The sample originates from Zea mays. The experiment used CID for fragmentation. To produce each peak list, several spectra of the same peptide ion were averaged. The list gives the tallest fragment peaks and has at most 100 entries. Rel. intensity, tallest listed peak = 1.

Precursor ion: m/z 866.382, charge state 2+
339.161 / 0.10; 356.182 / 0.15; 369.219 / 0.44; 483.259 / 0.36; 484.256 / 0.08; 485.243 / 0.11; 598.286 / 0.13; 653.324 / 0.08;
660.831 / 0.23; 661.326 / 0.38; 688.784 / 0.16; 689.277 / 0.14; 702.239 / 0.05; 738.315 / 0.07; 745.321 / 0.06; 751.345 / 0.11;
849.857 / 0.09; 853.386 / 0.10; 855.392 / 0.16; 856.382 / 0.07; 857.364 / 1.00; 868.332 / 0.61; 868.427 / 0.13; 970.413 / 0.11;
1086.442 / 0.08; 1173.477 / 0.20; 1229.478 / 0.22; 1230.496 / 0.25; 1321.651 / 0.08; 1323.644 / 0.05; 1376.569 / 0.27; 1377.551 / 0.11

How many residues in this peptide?
A total of 16 residues.

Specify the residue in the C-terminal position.
Arginine, symbol R.

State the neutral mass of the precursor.
Neutral mass: 1730.749 Da; formula: (m/z − 1.00728) × 2.

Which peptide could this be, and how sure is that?
QQVFGSDDDAADNPPR, 0.99

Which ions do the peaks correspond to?
369.219: y3 | 483.259: y4 | 598.286: y5 | 855.392: y8 | 970.413: y9 | 1229.478: y12 | 1376.569: y13 | 688.784: y13++ | 738.315: y14++ | 356.182: b3 | 339.161: b3-NH3 | 485.243: b4-H2O | 745.321: b7-NH3 | 857.364: precursor-H2O++ | 484.256: y4 iso1 | 689.277: y13++ iso1 | 856.382: y8 iso1 | 1230.496: y12 iso1 | 1377.551: y13 iso1

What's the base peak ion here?
The peak at m/z 857.364 is precursor-H2O++: the whole peptide after loss of water.

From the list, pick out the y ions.
y3, y4, y5, y8, y9, y12, y13 and y14.

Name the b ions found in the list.
b3.

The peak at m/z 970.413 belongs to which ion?
The signal at m/z 970.413 corresponds to y9, namely the last 9 residues (DDAADNPPR), charge 1+.